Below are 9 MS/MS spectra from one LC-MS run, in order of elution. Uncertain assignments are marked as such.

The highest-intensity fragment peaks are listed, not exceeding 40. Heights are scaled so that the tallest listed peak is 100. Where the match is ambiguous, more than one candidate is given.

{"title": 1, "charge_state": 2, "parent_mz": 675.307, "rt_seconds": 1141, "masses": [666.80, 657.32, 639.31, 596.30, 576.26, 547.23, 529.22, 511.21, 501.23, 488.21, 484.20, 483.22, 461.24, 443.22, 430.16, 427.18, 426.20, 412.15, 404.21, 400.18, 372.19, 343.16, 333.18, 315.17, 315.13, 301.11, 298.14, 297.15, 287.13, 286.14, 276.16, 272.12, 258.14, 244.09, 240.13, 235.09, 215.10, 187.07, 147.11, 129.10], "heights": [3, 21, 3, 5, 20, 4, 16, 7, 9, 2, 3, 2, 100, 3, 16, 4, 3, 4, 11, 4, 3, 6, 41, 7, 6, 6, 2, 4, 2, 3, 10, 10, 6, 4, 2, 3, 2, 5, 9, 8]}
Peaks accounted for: 488.21 = b4; 666.80 = precursor-NH3²⁺
Call: RTDDEAVAEMGR - 0.60

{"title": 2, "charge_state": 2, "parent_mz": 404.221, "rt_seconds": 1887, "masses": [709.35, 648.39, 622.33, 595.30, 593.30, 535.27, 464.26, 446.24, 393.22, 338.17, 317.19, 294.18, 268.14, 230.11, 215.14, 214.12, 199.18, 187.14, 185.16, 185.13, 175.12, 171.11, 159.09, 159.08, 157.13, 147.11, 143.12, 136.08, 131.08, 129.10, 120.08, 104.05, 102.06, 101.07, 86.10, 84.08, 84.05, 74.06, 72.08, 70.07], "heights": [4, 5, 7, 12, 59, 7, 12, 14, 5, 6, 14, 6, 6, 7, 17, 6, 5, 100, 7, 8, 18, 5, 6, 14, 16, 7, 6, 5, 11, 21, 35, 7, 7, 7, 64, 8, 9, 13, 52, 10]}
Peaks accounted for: 175.12 = y1; 317.19 = y3; 446.24 = y4; 593.30 = y5; 215.14 = b2; 74.06 = a1; 187.14 = a2; 84.05 = imm E-H2O; 86.10 = imm L/I; 102.06 = imm E; 120.08 = imm F
Call: TLFEAAR - 0.99
Backbone bonds with an ion: 4 of 6
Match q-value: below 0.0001
From protein: Pantothenate synthetase (panC, A1B2L1)
Apparently also in the isolation window: VNMAFAR (2+), giving 214.12 = b2; 393.22 = y3; 464.26 = y4; 595.30 = y5; 709.35 = y6

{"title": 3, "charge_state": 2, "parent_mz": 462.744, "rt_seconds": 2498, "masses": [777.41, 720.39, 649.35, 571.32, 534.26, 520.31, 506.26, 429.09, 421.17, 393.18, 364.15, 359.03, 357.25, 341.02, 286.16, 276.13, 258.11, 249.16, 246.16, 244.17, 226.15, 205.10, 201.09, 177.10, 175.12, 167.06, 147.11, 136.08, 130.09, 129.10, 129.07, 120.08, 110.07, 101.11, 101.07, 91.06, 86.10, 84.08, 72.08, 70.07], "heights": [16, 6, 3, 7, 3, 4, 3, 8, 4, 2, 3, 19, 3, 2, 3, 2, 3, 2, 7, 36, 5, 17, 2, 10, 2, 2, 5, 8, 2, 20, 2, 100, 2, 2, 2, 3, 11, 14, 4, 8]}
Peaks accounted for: 147.11 = y1; 244.17 = y2; 357.25 = y3; 520.31 = y4; 649.35 = y5; 720.39 = y6; 777.41 = y7; 205.10 = b2; 276.13 = b3; 129.10 = y1-H2O; 130.09 = y1-NH3; 226.15 = y2-H2O; 177.10 = a2; 101.07 = internal GA-CO; 129.07 = internal GA; 201.09 = internal AE; 258.11 = internal GAE; 364.15 = internal AEY; 421.17 = internal GAEY; 70.07 = imm P; 84.08 = imm K-NH3; 86.10 = imm L/I; 101.11 = imm K; 120.08 = imm F; 136.08 = imm Y
Call: FGAEYLPK - 0.99
Backbone bonds with an ion: 7 of 7
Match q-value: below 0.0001
From protein: DNA topoisomerase 1 (topA, A1AZS7)

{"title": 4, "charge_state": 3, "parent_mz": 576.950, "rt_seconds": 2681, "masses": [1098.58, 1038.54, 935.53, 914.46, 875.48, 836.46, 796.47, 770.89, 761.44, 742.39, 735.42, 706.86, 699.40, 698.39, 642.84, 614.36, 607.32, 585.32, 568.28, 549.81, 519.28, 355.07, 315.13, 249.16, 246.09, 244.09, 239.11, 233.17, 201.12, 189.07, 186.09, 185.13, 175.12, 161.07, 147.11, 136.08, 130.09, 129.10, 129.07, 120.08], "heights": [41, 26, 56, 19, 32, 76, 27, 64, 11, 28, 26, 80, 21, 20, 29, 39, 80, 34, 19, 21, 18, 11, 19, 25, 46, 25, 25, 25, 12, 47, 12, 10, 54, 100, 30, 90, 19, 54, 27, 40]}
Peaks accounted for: 175.12 = y1; 607.32 = y5; 735.42 = y6; 836.46 = y7; 935.53 = y8; 1098.58 = y9; 549.81 = y9²⁺; 585.32 = y10²⁺; 642.84 = y11²⁺; 706.86 = y13²⁺; 742.39 = y14²⁺; 770.89 = y15²⁺; 189.07 = b2; 246.09 = b3; 161.07 = a2; 129.07 = internal GA; 186.09 = internal GAG; 201.12 = internal VT; 244.09 = internal GAD; 315.13 = internal AGAD; 120.08 = imm F; 136.08 = imm Y
Call: GMGAGADAYVTKPFSTR - 0.99
Backbone bonds with an ion: 11 of 16
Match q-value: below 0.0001
From protein: Response regulator receiver protein (Pden_5113, A1BCC9)

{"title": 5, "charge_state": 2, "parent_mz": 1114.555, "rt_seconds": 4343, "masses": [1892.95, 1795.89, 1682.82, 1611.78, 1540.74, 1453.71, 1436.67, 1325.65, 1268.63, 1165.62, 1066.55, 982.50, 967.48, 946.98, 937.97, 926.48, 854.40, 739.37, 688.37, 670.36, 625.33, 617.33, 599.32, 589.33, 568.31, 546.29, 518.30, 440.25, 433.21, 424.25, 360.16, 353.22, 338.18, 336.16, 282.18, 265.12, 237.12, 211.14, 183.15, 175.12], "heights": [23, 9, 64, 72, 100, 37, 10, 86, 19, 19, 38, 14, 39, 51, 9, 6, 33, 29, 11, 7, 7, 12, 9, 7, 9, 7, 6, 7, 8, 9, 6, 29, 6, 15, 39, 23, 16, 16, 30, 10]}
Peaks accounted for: 175.12 = y1; 338.18 = y2; 625.33 = y5; 739.37 = y6; 854.40 = y7; 967.48 = y8; 1066.55 = y9; 1165.62 = y10; 1268.63 = y11; 1325.65 = y12; 1453.71 = y13; 1540.74 = y14; 1611.78 = y15; 1682.82 = y16; 1795.89 = y17; 1892.95 = y18; 946.98 = y18²⁺; 982.50 = y19²⁺; 265.12 = b2; 336.16 = b3; 433.21 = b4; 546.29 = b5; 617.33 = b6; 688.37 = b7; 937.97 = y18-H2O²⁺; 599.32 = b6-H2O; 670.36 = b7-H2O; 237.12 = a2; 518.30 = a5; 589.33 = a6; 183.15 = internal PI-CO; 211.14 = internal PI; 282.18 = internal API; 353.22 = internal APIA; 440.25 = internal PIAAS; 568.31 = internal PIAASQ
Call: TYAPIAASQGCVVIDNSSLYR - 0.90
From protein: Aspartate-semialdehyde dehydrogenase (asd, A1B5R5)

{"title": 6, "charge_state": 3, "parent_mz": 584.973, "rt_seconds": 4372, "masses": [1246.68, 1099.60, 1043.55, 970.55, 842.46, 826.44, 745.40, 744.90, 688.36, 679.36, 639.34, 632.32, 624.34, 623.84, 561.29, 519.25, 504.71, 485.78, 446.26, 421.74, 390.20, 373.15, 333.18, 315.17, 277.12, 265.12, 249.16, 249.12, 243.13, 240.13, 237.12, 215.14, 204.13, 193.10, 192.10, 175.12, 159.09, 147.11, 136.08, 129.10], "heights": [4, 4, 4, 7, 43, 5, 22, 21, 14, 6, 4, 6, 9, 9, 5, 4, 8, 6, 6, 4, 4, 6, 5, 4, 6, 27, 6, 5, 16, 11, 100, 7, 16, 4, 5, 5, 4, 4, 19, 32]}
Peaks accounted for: 147.11 = y1; 204.13 = y2; 333.18 = y3; 446.26 = y4; 561.29 = y5; 632.32 = y6; 745.40 = y7; 842.46 = y8; 421.74 = y8²⁺; 970.55 = y9; 485.78 = y9²⁺; 1099.60 = y10; 1246.68 = y11; 623.84 = y11²⁺; 688.36 = y12²⁺; 744.90 = y13²⁺; 826.44 = y14²⁺; 265.12 = b2; 129.10 = y1-H2O; 315.17 = y3-H2O; 679.36 = y12-H2O²⁺; 237.12 = a2; 215.14 = internal LE-CO; 243.13 = internal LE; 249.12 = internal EF-CO; 277.12 = internal EF; 390.20 = internal LEF; 519.25 = internal LEFE; 136.08 = imm Y; 624.34 = y11²⁺ isotope
Call: TYLEFEKPLADLEGK - 0.99
Backbone bonds with an ion: 14 of 14
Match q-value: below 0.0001
From protein: Acetyl-coenzyme A carboxylase carboxyl transferase subunit alpha (accA, A1B4I6)

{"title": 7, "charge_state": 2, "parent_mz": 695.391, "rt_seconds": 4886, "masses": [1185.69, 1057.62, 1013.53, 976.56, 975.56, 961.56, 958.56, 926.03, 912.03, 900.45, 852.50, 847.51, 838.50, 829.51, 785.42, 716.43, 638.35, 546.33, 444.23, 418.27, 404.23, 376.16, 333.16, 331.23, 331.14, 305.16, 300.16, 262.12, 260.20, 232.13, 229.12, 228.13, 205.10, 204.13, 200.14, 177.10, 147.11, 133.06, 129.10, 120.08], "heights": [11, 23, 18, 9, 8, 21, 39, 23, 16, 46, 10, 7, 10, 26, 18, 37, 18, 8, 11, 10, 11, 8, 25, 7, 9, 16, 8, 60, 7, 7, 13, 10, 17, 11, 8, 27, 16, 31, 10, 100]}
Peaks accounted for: 147.11 = y1; 204.13 = y2; 418.27 = y4; 546.33 = y5; 716.43 = y7; 829.51 = y8; 958.56 = y9; 1057.62 = y10; 1185.69 = y12; 205.10 = b2; 262.12 = b3; 333.16 = b4; 129.10 = y1-H2O; 177.10 = a2; 305.16 = a4; 228.13 = internal GAV; 229.12 = internal VE; 300.16 = internal AVE; 120.08 = imm F
Call: GFGAVELGLQTLGK - 0.99
Backbone bonds with an ion: 10 of 13
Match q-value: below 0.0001
From protein: Activator of Hsp90 ATPase 1 family protein (Pden_1216, A1B1C7)
Apparently also in the isolation window: GGFNLNFGSYALK (2+), giving 260.20 = y2; 331.23 = y3; 376.16 = b4; 638.35 = y6; 785.42 = y7

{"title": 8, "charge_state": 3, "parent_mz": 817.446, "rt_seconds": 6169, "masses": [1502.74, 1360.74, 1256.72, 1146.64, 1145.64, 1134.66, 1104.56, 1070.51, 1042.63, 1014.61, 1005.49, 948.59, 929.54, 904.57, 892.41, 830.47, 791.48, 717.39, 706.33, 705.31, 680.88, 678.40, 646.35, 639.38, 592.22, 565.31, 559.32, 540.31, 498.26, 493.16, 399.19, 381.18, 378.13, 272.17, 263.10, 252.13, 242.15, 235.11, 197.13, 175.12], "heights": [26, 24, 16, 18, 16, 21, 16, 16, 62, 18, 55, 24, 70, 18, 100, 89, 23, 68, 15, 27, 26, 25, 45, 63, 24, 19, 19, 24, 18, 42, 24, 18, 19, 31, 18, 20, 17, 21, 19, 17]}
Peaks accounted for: 892.41 = y8; 1005.49 = y9; 1104.56 = y10; 1502.74 = y14; 540.31 = b6; 639.38 = b7; 948.59 = b10; 399.19 = internal PATE; 498.26 = internal PATEV
Call: VAIQAGVPVIPATEVLGEDMEAIK - 0.90
Backbone bonds with an ion: 6 of 23
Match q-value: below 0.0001
From protein: Pyruvate carboxylase (Pden_4144, A1B9L4)

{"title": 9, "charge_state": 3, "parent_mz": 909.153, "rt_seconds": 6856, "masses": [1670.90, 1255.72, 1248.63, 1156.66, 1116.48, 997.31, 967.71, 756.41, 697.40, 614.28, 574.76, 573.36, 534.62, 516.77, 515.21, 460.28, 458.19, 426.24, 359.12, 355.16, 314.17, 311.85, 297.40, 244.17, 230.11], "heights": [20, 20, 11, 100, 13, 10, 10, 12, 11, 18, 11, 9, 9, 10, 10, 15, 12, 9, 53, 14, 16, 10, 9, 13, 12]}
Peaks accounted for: 460.28 = y4; 573.36 = y5; 1156.66 = y11; 1255.72 = y12; 1670.90 = y15; 359.12 = b3; 458.19 = b4; 515.21 = b5; 614.28 = b6; 230.11 = internal TQ; 314.17 = internal IEA
Call: DDQVGVVTGLAWTQVGGDLLQIEALK - 0.90
Backbone bonds with an ion: 9 of 25
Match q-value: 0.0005
From protein: Lon protease (lon, A1B832)

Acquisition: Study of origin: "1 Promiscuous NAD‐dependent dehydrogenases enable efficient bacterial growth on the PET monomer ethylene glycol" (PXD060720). Origin (species): Paracoccus denitrificans SD1. Sample conditions: material: cells. Enzyme: trypsin. Spectra were acquired by HCD fragmentation; the instrument was Orbitrap Exploris 480.